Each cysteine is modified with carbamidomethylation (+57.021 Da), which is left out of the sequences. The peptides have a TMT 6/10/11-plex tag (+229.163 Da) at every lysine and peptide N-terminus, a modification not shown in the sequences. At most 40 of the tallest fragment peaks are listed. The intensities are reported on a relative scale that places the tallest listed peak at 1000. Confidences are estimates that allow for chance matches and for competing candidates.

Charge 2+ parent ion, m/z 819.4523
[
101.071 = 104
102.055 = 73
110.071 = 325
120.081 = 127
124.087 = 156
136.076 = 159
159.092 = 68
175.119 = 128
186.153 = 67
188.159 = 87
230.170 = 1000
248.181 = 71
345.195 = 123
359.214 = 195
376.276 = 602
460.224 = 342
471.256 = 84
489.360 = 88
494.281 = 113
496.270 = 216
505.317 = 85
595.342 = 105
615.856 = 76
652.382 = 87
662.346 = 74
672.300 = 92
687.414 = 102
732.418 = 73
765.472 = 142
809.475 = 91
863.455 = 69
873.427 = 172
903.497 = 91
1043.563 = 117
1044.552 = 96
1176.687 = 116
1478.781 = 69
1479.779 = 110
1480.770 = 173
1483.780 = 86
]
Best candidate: EHVYDLFEK (high)
Modifications: only the fixed ones | Elemental formula: C71[13C]8H118N14[15N]2O21 | Mass error: +2.1 ppm | Intensity explained: 55% | Bonds covered: 7 of 8 | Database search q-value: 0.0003 | Protein: Spliceosome associated factor 3, U4/U6 recycling protein (SART3, Q15020) | Residues: 167-175 | Order not fixed by the main ion series: Y4-D5
Fragment ions: E immonium (102.055), H immonium (110.071), F immonium (120.081), Y immonium (136.076), cleaved tag (230.170), b1 (359.214), y1 (376.276), b2 (496.270), y2 (505.317), b3 (595.342), y3 (652.382), y4 (765.472), b5 (873.427), y6 (1043.563)

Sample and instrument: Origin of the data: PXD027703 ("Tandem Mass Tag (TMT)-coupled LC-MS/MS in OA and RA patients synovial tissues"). The sample originates from Homo sapiens. Sample details: run type: fraction series; material: synovial tissue; mixed groups: rheumatoid arthritis pools and osteoarthritis pools; extract: high pH reversed-phase peptide fraction. Proteins were cut into peptides with trypsin. These are HCD spectra acquired on Q Exactive.